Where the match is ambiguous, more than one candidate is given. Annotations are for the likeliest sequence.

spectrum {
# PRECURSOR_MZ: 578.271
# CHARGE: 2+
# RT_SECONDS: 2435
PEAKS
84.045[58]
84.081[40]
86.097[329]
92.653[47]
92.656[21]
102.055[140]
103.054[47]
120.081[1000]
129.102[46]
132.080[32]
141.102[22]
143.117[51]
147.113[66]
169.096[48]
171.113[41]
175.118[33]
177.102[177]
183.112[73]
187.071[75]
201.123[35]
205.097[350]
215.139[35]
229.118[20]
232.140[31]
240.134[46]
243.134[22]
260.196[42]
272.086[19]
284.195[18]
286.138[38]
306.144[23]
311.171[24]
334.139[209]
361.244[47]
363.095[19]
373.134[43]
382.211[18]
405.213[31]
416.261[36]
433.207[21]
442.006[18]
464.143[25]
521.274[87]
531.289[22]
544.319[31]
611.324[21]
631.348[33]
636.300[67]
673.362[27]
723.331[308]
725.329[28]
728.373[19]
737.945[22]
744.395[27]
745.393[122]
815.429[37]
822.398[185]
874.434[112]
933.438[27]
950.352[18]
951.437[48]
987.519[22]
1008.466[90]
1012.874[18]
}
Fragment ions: 147.113 = y1; 260.196 = y2; 361.244 = y3; 521.274 = y4; 636.300 = y5; 723.331 = y6; 822.398 = y7; 951.437 = y8; 1008.466 = y9; 205.097 = b2; 334.139 = b3; 433.207 = b4; 129.102 = y1-H2O; 933.438 = y8-H2O; 177.102 = a2; 306.144 = a3; 405.213 = a4; 187.071 = int GE; 201.123 = int EV-CO; 215.139 = int TI; 229.118 = int EV; 286.138 = int GEV; 363.095 = int SDC[Carbamidomethyl]; 464.143 = int SDC[Carbamidomethyl]T; 84.045 = Imm-E-H2O; 84.081 = Imm-K-NH3; 86.097 = Imm-L/I; 102.055 = Imm-E; 120.081 = Imm-F
Interpretation: FGEVSDC[Carbamidomethyl]TIK, 0.99
Formula: C49H78N12O18S
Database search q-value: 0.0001
Protein: Heterogeneous nuclear ribonucleoprotein A/B (HNRNPAB, A0A671VL58)
Residues: 91-100
Species: Sparus aurata
Residues whose order the peaks leave open: none

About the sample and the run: This sample is of Sparus aurata origin. Sample conditions: material: skin mucus; treatment: hypoxia. Enzymatic digestion was performed using trypsin. Source instrument: Q Exactive.